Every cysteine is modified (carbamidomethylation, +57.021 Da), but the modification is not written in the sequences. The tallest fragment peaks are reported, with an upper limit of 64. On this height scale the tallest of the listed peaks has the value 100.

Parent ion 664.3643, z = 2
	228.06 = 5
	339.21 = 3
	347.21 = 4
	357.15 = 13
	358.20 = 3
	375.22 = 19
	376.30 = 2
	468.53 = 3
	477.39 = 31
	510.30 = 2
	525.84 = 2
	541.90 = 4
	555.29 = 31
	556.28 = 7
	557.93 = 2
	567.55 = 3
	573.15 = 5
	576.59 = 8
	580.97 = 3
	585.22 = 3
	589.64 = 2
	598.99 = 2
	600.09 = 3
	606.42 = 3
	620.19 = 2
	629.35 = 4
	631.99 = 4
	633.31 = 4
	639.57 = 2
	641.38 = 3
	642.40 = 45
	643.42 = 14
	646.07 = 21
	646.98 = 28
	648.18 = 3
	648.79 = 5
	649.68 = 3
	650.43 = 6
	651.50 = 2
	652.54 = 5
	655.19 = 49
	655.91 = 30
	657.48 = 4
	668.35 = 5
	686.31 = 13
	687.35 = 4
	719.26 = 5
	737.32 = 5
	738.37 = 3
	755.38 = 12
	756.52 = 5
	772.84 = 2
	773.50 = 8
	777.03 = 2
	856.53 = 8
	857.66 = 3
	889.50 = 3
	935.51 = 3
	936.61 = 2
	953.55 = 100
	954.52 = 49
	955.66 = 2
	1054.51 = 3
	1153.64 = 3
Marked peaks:
- y5, 555.29
- y6 +S, 642.40
- y8 +TL, 856.53
- y9 +P, 953.55
- y9 2+, 477.39
- y10 2+ +E, 541.90
- b4, 375.22
- b6 +PT, 573.15
- b7 +L, 686.31
- b8 +S, 773.50
- b11 +PAL, 1054.51
- b12 +V, 1153.64
- y9-H2O, 935.51
- b3-H2O, 228.06
- b4-H2O, 357.15
- b7-H2O, 668.35
- a4, 347.21
- y7 or b8-H2O, 755.38
- precursor-H2O 2+, 655.19
- b4-H2O isotope, 358.20
- b4 isotope, 376.30
- y5 isotope, 556.28
- y6 isotope, 643.42
- b7 isotope, 687.35
- y8 isotope, 857.66
- y9 isotope, 954.52
ID: TGSEPTLSPALVR [firm]
Chemical formula: C57H98N16O20 | Monoisotopic mass: 1326.7143 Da | Cleavages seen: 8 of 12 | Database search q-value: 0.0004 | Taxon: Mus musculus | Order not fixed by the main ion series: T1-S3, P9-L11

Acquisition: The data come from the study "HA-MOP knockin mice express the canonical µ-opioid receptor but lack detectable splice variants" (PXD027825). Taxon: Mus musculus. Conditions of this sample: material: brain HA immunoprecipitate, HA-MOP gel band; genotype: HA-MOP knock-in (HA-tagged Oprm1); treatment: fentanyl; dose: 300 µg/kg i.p; time: 15 min; extract: anti-HA immunoprecipitation, in-gel tryptic digest. Protease used: trypsin. Acquisition: CID on LTQ Orbitrap Velos. Fragments were measured at unit resolution, so match them within 0.5 m/z.